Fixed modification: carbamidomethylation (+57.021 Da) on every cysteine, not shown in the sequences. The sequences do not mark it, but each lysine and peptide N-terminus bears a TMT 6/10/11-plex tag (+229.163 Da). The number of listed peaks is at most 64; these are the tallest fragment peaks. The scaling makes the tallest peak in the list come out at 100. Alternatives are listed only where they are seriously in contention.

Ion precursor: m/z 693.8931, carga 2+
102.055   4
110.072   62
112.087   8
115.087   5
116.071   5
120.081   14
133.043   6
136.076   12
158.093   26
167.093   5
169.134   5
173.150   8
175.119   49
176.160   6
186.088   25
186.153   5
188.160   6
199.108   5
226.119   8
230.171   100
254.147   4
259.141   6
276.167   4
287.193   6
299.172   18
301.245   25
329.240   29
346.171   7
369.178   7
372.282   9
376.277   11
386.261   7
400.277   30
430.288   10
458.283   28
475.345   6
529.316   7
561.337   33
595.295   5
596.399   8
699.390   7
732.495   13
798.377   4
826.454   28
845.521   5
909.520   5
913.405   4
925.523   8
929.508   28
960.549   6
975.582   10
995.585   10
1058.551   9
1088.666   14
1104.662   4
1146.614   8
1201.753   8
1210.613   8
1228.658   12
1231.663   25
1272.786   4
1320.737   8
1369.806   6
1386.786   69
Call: VEPVGDVVSTR (confidence 0.99)
Chemical formula: C57[13C]4H104N15[15N]O20
Backbone bonds with an ion: 6 of 10
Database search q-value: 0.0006
Protein match: Proliferation marker protein Ki-67 (MKI67, P46013)
Residues: 2968-2978
Measured neutral mass: 1385.772 Da
Residues the ladder does not order: P3-D6, V8-S9
What each peak is:
mz,ion
102.055,imm(E)
112.087,imm(R-NH3)
158.093,y1-NH3
175.119,y1
230.171,tag ion
259.141,y2-NH3
276.167,y2
301.245,a1
329.240,b1
346.171,y3-NH3
369.178,internal PVGD
430.288,a2
458.283,b2
561.337,y5
826.454,b6
925.523,b7
929.508,y9
1058.551,y10
1386.786,precursor

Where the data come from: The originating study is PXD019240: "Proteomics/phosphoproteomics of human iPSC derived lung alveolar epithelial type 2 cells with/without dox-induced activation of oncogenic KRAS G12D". organism=Homo sapiens. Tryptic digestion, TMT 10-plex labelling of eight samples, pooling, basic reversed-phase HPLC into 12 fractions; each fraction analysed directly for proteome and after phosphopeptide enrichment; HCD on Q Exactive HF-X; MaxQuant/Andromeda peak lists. Sample details: strain: iPSC line with NKX2-1 GFP and SFTPC tdTomato reporters; material: iPSC-derived alveolar epithelial type 2 cells; genotype: doxycycline-inducible KRAS G12D in AAVS1; extract: whole proteome; tmt mix: doxycycline vs vehicle. The protease used was trypsin. The instrument used was Q Exactive HF-X. Fragments with a clear isotope pattern were recalculated as singly charged ions.